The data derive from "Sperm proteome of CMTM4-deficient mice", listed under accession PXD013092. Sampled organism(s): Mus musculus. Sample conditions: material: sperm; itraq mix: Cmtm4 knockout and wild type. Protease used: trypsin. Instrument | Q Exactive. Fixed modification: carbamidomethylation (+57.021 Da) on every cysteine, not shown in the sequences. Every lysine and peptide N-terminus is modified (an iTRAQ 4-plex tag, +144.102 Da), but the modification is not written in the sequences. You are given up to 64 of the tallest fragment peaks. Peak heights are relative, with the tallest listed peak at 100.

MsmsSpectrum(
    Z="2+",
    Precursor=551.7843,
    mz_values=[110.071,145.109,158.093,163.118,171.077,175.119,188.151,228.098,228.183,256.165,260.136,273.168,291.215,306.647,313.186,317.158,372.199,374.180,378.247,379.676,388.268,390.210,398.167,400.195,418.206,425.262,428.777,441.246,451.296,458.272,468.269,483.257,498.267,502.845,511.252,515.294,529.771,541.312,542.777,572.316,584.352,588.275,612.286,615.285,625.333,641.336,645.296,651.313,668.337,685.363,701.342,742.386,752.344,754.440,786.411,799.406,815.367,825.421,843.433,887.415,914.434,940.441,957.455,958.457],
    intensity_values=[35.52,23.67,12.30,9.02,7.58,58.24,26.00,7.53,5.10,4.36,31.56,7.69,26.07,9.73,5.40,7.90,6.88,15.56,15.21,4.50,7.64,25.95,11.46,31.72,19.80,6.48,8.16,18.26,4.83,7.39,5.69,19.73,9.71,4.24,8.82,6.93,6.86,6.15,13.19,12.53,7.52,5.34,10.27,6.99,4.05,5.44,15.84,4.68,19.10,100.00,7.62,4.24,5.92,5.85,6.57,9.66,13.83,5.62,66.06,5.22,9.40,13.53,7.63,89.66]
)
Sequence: DGTP[Oxidation]GGP[Oxidation]GIR (prob. 75%)
Neutral mass: 1101.554 Da
Annotation: 145.11 tag ion, 158.09 y1-NH3, 171.08 internal P[Oxidation]G, 175.12 y1, 228.10 internal P[Oxidation]GG, 260.14 b1, 317.16 b2, 390.21 a3, 398.17 internal P[Oxidation]GGP[Oxidation]G, 400.20 b3-H2O, 418.21 b3, 441.25 y4-NH3, 458.27 y4, 498.27 y5-NH3, 511.25 internal P[Oxidation]GGP[Oxidation]GI, 515.29 y5, 542.78 precursor-H2O++, 572.32 y6, 588.28 b5, 645.30 b6, 668.34 y7-NH3, 685.36 y7, 786.41 y8, 815.37 b8, 825.42 y9-H2O, 843.43 y9